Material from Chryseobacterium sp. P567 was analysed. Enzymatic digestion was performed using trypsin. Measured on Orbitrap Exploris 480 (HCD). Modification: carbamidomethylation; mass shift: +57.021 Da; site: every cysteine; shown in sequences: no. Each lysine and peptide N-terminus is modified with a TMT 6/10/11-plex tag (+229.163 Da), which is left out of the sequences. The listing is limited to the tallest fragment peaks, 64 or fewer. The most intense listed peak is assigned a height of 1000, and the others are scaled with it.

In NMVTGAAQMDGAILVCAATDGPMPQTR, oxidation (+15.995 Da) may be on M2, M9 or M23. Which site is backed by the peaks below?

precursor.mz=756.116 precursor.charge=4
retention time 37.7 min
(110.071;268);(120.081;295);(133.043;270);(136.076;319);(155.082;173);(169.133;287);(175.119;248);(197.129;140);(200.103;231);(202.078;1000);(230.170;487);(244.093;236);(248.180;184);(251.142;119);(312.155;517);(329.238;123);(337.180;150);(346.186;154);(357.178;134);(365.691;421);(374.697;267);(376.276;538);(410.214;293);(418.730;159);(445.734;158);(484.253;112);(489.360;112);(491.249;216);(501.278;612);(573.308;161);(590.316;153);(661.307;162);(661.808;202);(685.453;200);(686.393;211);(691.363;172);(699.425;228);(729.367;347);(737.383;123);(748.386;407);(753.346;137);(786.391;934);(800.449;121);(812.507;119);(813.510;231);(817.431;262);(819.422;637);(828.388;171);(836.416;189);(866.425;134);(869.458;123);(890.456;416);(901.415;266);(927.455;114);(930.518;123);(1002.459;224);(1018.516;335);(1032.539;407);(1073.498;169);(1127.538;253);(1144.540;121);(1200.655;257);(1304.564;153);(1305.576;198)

What is seen for b5 at 748.386, b6 at 819.422 and b7 at 890.456 fits M2 and does not fit M9. Placement on M2 fits b5 at 748.386, b6 at 819.422 and b7 at 890.456; placement on M23 does not. NM[Oxidation]VTGAAQMDGAILVCAATDGPMPQTR, modified at M2.

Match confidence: 99%
Explained peaks: y1 (175.119), y4 (501.278), y4²⁺ (251.142), y6 (729.367), y7 (786.391), y8 (901.415), y9 (1002.459), y10 (1073.498), y11 (1144.540), y12 (1304.564), b2 (491.249), b3 (590.316), b4 (691.363), b5 (748.386), b6 (819.422), b7 (890.456), b8 (1018.516), y4-NH3 (484.253), internal GAA (200.103), internal DGA (244.093), internal DGAI (357.178), imm C(cam) (133.043), whole tag (230.170), y12 M+1 (1305.576)
Apparently also in the isolation window: M[Oxidation]DFNLSEEQLMIQQAAR (3+, m/z 757.04): y5 (573.308), y6 (686.393), b4 (753.346), y7 (817.431), b5 (866.425), y8 (930.518)